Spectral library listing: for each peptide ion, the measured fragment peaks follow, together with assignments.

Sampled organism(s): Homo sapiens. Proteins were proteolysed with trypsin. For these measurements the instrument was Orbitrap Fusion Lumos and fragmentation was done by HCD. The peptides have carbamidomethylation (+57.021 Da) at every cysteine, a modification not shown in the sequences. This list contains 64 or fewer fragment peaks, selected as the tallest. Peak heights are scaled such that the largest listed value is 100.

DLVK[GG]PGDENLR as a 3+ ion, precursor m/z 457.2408
120.081 : 7.0
129.102 : 13.3
136.075 : 31.4
141.102 : 7.8
147.112 : 7.5
155.079 : 4.6
159.078 : 5.9
159.099 : 5.4
159.112 : 39.5
175.119 : 19.2 y1
178.204 : 19.9
178.224 : 58.2
187.107 : 6.5
199.107 : 9.7
201.123 : 69.2 a2
223.107 : 5.2
227.101 : 10.3
229.118 : 19.4 b2
243.144 : 9.6
253.129 : 7.2
271.141 : 34.0
303.147 : 6.0
315.331 : 5.4
361.218 : 9.9
376.227 : 6.5
376.558 : 7.9
395.231 : 15.0
400.699 : 17.5 y7^2
401.207 : 8.0
479.297 : 8.0
496.910 : 5.6
521.773 : 10.5 y8^2
524.283 : 11.3
531.289 : 9.8 y4
535.311 : 7.0
592.345 : 15.3
594.482 : 6.4
595.319 : 8.9
602.362 : 7.7
628.337 : 10.8
674.365 : 9.7
703.342 : 18.5 y6
800.391 : 100.0 y7
957.593 : 8.1
Probability correct: 99%

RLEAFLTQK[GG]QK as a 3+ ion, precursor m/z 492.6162
129.102 : 27.9 y1-H2O
130.454 : 7.1
133.060 : 34.4
136.075 : 21.1
140.586 : 8.0
141.102 : 7.2
147.112 : 18.0 y1
155.118 : 8.8
178.206 : 23.3
178.226 : 38.4
187.144 : 9.6
198.959 : 8.5
218.150 : 9.6
226.118 : 9.1
336.167 : 9.6
354.178 : 34.5
400.181 : 10.8
425.216 : 25.7
453.288 : 8.4
460.289 : 13.5
470.273 : 33.9 b4
486.947 : 14.1
517.310 : 22.7 y3
532.777 : 12.9
557.333 : 10.1
589.346 : 30.7 a5
603.276 : 10.2
617.342 : 100.0 b5
628.347 : 16.8 y4-NH3
645.366 : 19.1 y4
660.857 : 11.6
676.264 : 12.0
702.432 : 14.7 a6
730.424 : 24.5 b6
746.417 : 55.8 y5
789.358 : 9.9
831.510 : 11.8
Probability correct: 98%